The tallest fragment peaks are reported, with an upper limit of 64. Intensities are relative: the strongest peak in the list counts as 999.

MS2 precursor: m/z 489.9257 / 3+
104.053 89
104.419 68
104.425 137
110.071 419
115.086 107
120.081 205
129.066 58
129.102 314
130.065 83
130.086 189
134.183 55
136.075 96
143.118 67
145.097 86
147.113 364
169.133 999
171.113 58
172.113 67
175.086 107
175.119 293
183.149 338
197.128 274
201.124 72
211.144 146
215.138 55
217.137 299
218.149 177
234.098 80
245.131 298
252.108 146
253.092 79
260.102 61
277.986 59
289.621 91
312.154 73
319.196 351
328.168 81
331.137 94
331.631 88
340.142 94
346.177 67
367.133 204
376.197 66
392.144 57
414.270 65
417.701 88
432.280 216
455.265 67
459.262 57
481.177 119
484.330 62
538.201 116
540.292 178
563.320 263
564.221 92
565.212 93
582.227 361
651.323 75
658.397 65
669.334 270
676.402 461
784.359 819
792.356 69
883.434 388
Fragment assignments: 147.113 = y1 +K | 218.149 = y2 +A | 319.196 = y3 +T | 432.280 = y4 +L | 563.320 = y5 +M | 676.402 = y6 +I | 252.108 = b3 +GGH | 367.133 = b4 +D | 481.177 = b5 +N | 582.227 = b6 +T | 340.142 = b7++ +P | 792.356 = b8 +I | 129.102 = y1-H2O | 130.086 = y1-NH3 | 201.124 = y2-NH3 | 414.270 = y4-H2O | 658.397 = y6-H2O | 234.098 = b3-H2O | 331.137 = b7-H2O++ | 331.631 = b7-NH3++ | 328.168 = int MLT-H2O | 346.177 = int MLT | 455.265 = int PIIM | 459.262 = int IMLT | 104.053 = imm(M) | 110.071 = imm(H)
Best candidate: GGHDNTPIIMLTAK
How sure: 99%
Monoisotopic mass: 1466.7551 Da; Precursor mass error: +0.1 ppm; Intensity explained: 41%; Cleavages seen: 11 of 13

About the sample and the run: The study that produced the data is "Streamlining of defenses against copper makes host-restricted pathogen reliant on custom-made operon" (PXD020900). The sample derives from Bordetella bronchiseptica. Recorded for this sample: material: cells; medium: Stainer-Scholte medium. Proteolysis was carried out with trypsin. Spectra were acquired on Q Exactive.